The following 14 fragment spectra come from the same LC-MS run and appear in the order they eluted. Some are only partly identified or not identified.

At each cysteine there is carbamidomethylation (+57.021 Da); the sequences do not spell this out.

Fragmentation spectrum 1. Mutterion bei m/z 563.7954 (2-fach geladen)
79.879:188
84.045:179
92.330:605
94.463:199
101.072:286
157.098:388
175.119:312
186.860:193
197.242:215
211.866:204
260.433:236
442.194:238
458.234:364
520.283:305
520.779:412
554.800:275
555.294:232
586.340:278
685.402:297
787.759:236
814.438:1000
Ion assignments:
175.119 → y1+ +R
458.234 → y4+ +PGE
586.340 → y5+ +K
685.402 → y6+ +V
814.438 → y7+ +E
520.283 → y9++ +PQ
442.194 → b4+
157.098 → a2+
554.800 → precursor-H2O++
555.294 → precursor-NH3++
84.045 → imm. E-H2O
101.072 → imm. Q
Sequence: SPQEVKPGER
Posterior probability: 0.90
Mods: none | Bonds covered: 6 of 9 | Protein: Disintegrin and metalloproteinase domain-containing protein 17 (Adam17, Q9Z0F8)

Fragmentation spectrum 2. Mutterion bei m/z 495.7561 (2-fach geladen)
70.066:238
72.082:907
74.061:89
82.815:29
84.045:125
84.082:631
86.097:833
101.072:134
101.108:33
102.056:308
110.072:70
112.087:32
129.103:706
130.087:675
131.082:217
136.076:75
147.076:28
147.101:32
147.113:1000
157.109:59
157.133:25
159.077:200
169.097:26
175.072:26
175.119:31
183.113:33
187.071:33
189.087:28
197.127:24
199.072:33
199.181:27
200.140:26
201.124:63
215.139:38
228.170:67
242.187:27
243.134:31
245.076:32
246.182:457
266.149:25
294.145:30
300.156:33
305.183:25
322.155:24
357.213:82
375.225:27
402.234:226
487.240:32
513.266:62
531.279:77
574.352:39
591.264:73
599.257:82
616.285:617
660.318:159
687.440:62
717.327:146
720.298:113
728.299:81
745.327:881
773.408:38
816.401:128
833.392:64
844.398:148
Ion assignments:
147.113 → y1+ +K
246.182 → y2+ +V
375.225 → y3+ +E
616.285 → b5+
745.327 → b6+ +E
844.398 → b7+ +V
129.103 → y1-H2O+
130.087 → y1-NH3+
228.170 → y2-H2O+
357.213 → y3-H2O+
599.257 → b5-NH3+
728.299 → b6-NH3+
816.401 → a7+
487.240 → precursor-NH3++
131.082 → internal GT-CO
159.077 → internal GT
245.076 → internal DE
72.082 → imm. V
74.061 → imm. T
84.045 → imm. E-H2O
84.082 → imm. K-NH3
101.108 → imm. K
102.056 → imm. E
112.087 → imm. R-NH3
Sequence: RWGTDEVK
Posterior probability: 0.90
Mods: none | Bonds covered: 3 of 7 | Protein: Annexin A4 (Anxa4, P97429)

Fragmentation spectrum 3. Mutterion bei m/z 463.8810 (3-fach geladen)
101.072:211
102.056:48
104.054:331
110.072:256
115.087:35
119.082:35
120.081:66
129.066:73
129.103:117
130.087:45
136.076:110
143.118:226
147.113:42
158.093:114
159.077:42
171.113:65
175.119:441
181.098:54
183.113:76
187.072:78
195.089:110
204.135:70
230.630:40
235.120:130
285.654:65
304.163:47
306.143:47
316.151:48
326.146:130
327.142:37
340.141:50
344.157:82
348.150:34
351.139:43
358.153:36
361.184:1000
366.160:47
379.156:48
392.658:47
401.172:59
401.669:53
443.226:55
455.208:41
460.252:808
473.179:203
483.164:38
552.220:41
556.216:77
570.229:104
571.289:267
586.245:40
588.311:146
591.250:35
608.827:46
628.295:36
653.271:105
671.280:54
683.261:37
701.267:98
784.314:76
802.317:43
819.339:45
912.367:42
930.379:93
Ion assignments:
175.119 → y1+ +R
304.163 → y2+ +E
361.184 → y3+ +G
181.098 → y3++
460.252 → y4+ +V
230.630 → y4++
588.311 → y5+ +Q
366.160 → b3+ +MPH
586.245 → b5+ +GY
701.267 → b6+ +D
351.139 → b6++
802.317 → b7+ +T
401.669 → b7++
930.379 → b8+ +Q
158.093 → y1-NH3+
344.157 → y3-NH3+
443.226 → y4-NH3+
571.289 → y5-NH3+
285.654 → y5-H2O++
348.150 → b3-H2O+
683.261 → b6-H2O+
784.314 → b7-H2O+
392.658 → b7-H2O++
912.367 → b8-H2O+
159.077 → internal GE-CO
187.072 → internal GE
195.089 → internal HG
235.120 → internal PH
358.153 → internal HGY
455.208 → internal PHGY
473.179 → internal HGYD
570.229 → internal PHGYD
671.280 → internal PHGYDT
101.072 → imm. Q
102.056 → imm. E
104.054 → imm. M
110.072 → imm. H
136.076 → imm. Y
Sequence: MPHGYDTQVGER
Posterior probability: 0.99
Mods: none | Bonds covered: 8 of 11 | Protein: Iron-sulfur clusters transporter ABCB7, mitochondrial (Abcb7, Q61102)

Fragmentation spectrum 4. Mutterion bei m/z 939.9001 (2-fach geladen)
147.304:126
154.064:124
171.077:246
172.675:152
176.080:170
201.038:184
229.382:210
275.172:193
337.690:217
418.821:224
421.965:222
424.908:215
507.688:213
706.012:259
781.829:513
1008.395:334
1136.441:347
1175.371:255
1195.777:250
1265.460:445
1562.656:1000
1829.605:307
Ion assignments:
1008.395 → y8+
1136.441 → y9+ +Q
1265.460 → y10+ +E
1562.656 → y13+ +PSL
781.829 → y13++
Sequence: AGTSPSLEQDDEDEETR
Posterior probability: 0.90
Mods: none | Bonds covered: 4 of 16 | Protein: Serine/threonine-protein kinase/endoribonuclease IRE1 (Ern1, Q9EQY0)

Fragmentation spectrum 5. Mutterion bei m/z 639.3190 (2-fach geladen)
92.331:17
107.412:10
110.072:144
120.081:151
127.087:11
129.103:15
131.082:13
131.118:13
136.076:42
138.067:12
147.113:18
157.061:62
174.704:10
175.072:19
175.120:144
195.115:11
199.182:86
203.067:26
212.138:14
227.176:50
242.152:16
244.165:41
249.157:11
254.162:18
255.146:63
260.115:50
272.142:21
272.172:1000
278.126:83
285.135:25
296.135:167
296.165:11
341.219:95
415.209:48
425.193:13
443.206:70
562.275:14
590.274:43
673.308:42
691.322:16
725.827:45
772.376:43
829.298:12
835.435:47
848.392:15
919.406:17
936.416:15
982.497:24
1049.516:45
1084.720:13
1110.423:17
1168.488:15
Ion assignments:
175.120 → y1+ +R
272.172 → y2+ +P
835.435 → y7+
982.497 → y8+ +F
296.135 → b3+ +ASH
443.206 → b4+ +F
590.274 → b5+ +F
691.322 → b6+ +T
254.162 → y2-H2O+
255.146 → y2-NH3+
278.126 → b3-H2O+
425.193 → b4-H2O+
673.308 → b6-H2O+
772.376 → b7-H2O+
131.082 → a2+
415.209 → a4+
562.275 → a5+
285.135 → internal HF
110.072 → imm. H
120.081 → imm. F
Sequence: ASHFFTVTDPR
Posterior probability: 0.99
Mods: none | Bonds covered: 6 of 10 | Protein: Sideroflexin-1 (Sfxn1, Q99JR1)

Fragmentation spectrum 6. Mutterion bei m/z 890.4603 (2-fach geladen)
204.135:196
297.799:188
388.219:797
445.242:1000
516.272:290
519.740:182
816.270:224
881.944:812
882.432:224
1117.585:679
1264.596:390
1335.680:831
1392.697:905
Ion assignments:
204.135 → y2+ +GK
388.219 → y4+ +PS
445.242 → y5+ +G
516.272 → y6+ +A
1117.585 → b9+
1335.680 → b11+ +FA
1392.697 → b12+ +G
881.944 → precursor-NH3++
Sequence: RELFSNLQEFAGPSGK
Posterior probability: 0.90
Mods: none | Bonds covered: 5 of 15

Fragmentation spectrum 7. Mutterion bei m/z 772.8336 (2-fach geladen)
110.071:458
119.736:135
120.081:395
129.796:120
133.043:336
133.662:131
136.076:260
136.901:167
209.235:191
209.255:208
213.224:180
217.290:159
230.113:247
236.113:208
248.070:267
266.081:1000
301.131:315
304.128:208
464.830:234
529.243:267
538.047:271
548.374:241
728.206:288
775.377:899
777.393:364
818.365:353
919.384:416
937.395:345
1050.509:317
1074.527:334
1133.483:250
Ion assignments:
266.081 → y2+ +CS
301.131 → b2+ +HY
529.243 → b4+ +ID
937.395 → b7+ +FCT
248.070 → y2-H2O+
919.384 → b7-H2O+
110.071 → imm. H
120.081 → imm. F
133.043 → imm. C(cam)
136.076 → imm. Y
Sequence: HYIDFCTLTQCS
Posterior probability: 0.90
Mods: only the fixed ones | Bonds covered: 4 of 11 | Protein: A disintegrin and metalloproteinase with thrombospondin motifs 1 (Adamts1, P97857)

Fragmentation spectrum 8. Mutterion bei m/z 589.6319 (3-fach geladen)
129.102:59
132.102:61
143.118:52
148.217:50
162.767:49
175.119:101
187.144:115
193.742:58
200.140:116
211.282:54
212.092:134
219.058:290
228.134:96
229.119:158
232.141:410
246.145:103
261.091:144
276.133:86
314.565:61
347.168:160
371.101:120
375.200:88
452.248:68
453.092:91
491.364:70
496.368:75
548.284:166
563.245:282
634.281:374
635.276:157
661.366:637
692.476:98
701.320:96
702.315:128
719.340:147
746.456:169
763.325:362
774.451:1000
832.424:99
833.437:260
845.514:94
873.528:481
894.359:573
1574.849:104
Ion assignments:
175.119 → y1+ +R
232.141 → y2+ +G
347.168 → y3+ +D
563.245 → y5+ +TD
634.281 → y6+ +A
763.325 → y7+ +E
894.359 → y8+ +M
548.284 → b4+
661.366 → b5+ +L
774.451 → b6+ +L
873.528 → b7+ +V
746.456 → a6+
261.091 → internal ME
Sequence: RDYLLLVMEATDDGR
Posterior probability: 0.99
Mods: none | Bonds covered: 10 of 14 | Protein: Adipocyte plasma membrane-associated protein (Apmap, Q9D7N9)

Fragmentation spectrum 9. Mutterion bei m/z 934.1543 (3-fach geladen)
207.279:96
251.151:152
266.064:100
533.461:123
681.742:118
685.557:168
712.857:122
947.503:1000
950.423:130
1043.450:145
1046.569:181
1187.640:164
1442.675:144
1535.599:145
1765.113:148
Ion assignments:
947.503 → y9+
1046.569 → y10+ +V
251.151 → b2+ +LH
1442.675 → b12+
712.857 → b12-H2O++
Sequence: LHIPWSYEDSLTIAQVPSSTDISLK
Posterior probability: 0.60

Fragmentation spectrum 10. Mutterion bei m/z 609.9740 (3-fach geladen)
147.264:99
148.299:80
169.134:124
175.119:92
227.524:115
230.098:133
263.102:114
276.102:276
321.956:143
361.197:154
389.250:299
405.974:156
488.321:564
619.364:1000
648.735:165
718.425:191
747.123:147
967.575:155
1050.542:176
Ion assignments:
175.119 → y1+ +R
389.250 → y3+ +TI
488.321 → y4+ +V
619.364 → y5+ +M
718.425 → y6+ +V
276.102 → b3+ +SGM
1050.542 → y9-NH3+
263.102 → internal DF
Sequence: SGMISGLDFSDVMVTIR
Posterior probability: 0.90
Mods: none | Bonds covered: 6 of 16 | Protein: Electrogenic aspartate/glutamate antiporter SLC25A12, mitochondrial (Slc25a12, Q8BH59)

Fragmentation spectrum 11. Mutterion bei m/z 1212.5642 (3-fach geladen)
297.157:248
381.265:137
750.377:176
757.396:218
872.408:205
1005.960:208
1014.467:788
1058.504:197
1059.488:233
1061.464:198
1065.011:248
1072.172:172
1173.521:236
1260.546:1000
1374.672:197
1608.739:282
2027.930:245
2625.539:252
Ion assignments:
757.396 → y6+
872.408 → y7+ +D
1058.504 → y8+ +W
1173.521 → y9+ +D
1260.546 → y10+ +S
2027.930 → y17+
1014.467 → y17++
1065.011 → y18++ +T
1608.739 → b14+
1005.960 → y17-NH3++
297.157 → internal PAQ
Sequence: EALKDEYDDLSDLTPAQQETLSDWDSQFTFK
Posterior probability: 0.60

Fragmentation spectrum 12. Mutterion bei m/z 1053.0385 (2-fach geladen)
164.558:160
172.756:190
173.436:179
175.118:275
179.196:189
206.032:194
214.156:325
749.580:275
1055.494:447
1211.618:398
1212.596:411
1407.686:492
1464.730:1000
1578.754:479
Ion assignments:
175.118 → y1+ +R
1055.494 → y8+
1407.686 → y12+
1464.730 → y13+ +G
1578.754 → y14+ +N
214.156 → a2+
Sequence: QIVWNGPVGVFEWEAFAR
Posterior probability: 0.90
Mods: none | Bonds covered: 5 of 17 | Protein: Phosphoglycerate kinase 1 (Pgk1, P09411)

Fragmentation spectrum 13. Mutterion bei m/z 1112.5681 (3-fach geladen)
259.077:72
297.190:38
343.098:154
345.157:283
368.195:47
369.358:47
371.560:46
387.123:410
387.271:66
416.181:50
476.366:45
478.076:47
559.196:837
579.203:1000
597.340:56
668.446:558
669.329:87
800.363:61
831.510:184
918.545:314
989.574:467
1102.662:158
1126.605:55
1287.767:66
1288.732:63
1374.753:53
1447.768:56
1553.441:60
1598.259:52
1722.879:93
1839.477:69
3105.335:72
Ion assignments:
387.271 → y3+ +LVR
668.446 → y6+ +PLA
831.510 → y7+ +Y
918.545 → y8+ +S
989.574 → y9+ +A
1102.662 → y10+ +L
1287.767 → y12+ +GQ
1447.768 → y13+ +C
1722.879 → y16+ +SST
416.181 → b4+
669.329 → b7+ +PGV
800.363 → b8+ +M
368.195 → internal VNPG
597.340 → internal PGVMVL
Sequence: DSVNPGVMVLLSCGALSSTCGQLASYPLALVR
Posterior probability: 0.90
Mods: only the fixed ones | Bonds covered: 12 of 31 | Protein: Mitochondrial adenyl nucleotide antiporter SLC25A24 (Slc25a24, Q8BMD8)

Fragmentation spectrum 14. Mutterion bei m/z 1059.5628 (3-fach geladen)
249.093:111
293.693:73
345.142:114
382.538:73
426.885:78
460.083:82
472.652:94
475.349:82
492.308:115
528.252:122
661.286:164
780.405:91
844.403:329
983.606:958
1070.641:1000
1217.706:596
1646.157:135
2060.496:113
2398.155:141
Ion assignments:
983.606 → y8+
492.308 → y8++
1070.641 → y9+ +S
1217.706 → y10+ +F
345.142 → b4+
844.403 → b9+
249.093 → internal TM[Oxidation]
661.286 → internal PVTM[Oxidation]TD
Sequence: SAADIASEVLQTPVTM[Oxidation]TDLFSPVSIWLLR
Posterior probability: 0.60

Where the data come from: Sample: Mus musculus. Sample conditions: strain: RENCA; tumor type: renal cancer; extract: membrane-enriched fraction. Digest: trypsin. These are HCD spectra acquired on Q Exactive.